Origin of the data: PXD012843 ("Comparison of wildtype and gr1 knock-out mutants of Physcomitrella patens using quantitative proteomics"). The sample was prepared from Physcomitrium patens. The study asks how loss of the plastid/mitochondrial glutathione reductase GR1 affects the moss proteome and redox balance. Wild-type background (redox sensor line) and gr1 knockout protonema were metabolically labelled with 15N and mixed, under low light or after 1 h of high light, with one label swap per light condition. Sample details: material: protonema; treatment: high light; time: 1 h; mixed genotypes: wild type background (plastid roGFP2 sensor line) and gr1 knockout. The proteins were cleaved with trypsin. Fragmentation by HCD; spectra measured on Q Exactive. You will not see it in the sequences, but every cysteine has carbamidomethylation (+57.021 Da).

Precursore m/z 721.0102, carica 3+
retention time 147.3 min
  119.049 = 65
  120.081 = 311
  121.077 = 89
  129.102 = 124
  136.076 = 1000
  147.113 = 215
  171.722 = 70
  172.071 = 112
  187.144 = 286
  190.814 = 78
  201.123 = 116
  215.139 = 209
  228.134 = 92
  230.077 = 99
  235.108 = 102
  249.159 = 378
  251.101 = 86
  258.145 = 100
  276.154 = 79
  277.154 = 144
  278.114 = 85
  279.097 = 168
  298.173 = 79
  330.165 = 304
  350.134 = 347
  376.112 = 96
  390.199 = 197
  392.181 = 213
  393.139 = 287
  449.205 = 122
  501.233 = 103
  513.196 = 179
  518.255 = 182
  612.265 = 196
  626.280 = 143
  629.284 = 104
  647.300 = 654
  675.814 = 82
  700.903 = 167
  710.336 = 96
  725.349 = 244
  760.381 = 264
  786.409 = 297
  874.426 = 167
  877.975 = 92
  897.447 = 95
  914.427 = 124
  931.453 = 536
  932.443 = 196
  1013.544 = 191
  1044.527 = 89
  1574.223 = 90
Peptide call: IYDYAVYNDLGNIEQNEK (prob. 0.99)
Modifications: none; Elemental formula: C96H141N23O34; Mass error: +3.5 ppm; Backbone bonds with an ion: 13 of 17; Observed mass: 2160.009 Da; Order taken from the database: I1-Y2, Y4-A5, Y7-D9
Interpreted peaks: Imm-Y = 136.076, y5 = 647.300, y8 = 931.453, a2 = 249.159, internal DYA = 350.134, internal YND = 393.139, y6 = 760.381, b6 = 725.349, y1 = 147.113, b3 = 392.181, y3 = 390.199, y4 = 518.255, internal YDYA = 513.196, internal YD = 279.097, y7 = 874.426, b2 = 277.154, b5 = 626.280, y1-H2O = 129.102, y8-NH3 = 914.427, internal DYAV = 449.205, internal GN = 172.071, y5-H2O = 629.284, y4-NH3 = 501.233, internal YA = 235.108, y2-H2O = 258.145, internal ND = 230.077, internal NI = 228.134, y9 = 1044.527, internal YD-CO = 251.101, internal YN = 278.114, y2 = 276.154